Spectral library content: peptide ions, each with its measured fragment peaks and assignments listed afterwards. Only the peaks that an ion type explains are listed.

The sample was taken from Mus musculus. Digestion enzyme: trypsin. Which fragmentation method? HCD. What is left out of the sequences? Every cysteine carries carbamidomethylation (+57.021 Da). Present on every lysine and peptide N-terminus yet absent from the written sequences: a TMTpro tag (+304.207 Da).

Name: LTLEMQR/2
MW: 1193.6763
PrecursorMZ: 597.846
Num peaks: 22
158.092 11 y1-NH3
175.119 67 y1
286.151 15 y2-NH3
303.178 7 y2
305.215 14 cleaved tag
390.304 7 a1
417.191 8 y3-NH3
418.299 31 b1
434.219 44 y3
519.347 20 b2
563.260 6 y4
588.842 11 precursor-H2O(2+)
589.335 6 precursor-NH3(2+)
614.422 4 b3-H2O
632.431 26 b3
676.345 10 y5
733.480 6 a4
761.474 100 b4
777.393 34 y6
892.514 34 b5
992.578 5 a6
1020.567 16 b6
Est. probability: 99%

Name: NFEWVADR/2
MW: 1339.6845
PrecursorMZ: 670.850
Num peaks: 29
120.081 4 immonium F
158.092 10 y1-NH3
159.092 21 immonium W
175.119 100 y1
273.119 8 y2-NH3
290.146 4 y2
305.215 4 cleaved tag
344.156 11 y3-NH3
361.183 6 y3
419.257 13 b1
443.225 3 y4-NH3
460.252 5 y4
538.331 3 a2
566.325 9 b2
629.304 3 y5-NH3
646.330 39 y5
661.845 7 precursor-H2O(2+)
662.337 9 precursor-NH3(2+)
667.372 5 a3
695.369 48 b3
775.374 5 y6
853.452 5 a4
881.448 34 b4
922.442 12 y7
952.522 3 a5
980.516 19 b5
1051.552 9 b6
1149.554 2 b7-NH3
1166.581 36 b7
Est. probability: 99%

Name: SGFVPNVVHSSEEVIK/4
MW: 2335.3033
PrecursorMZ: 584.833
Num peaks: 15
120.081 14 immonium F
282.706 8 y2(2+)
305.215 11 cleaved tag
311.171 8 int VPN
449.268 7 b2
451.320 100 y1
564.405 38 y2
596.337 31 b3
667.411 8 a4
695.406 27 b4
772.907 9 b12(2+)
821.460 10 y12(2+)
837.427 39 b13(2+)
886.960 14 b14(2+)
1104.638 8 b8
Est. probability: 99%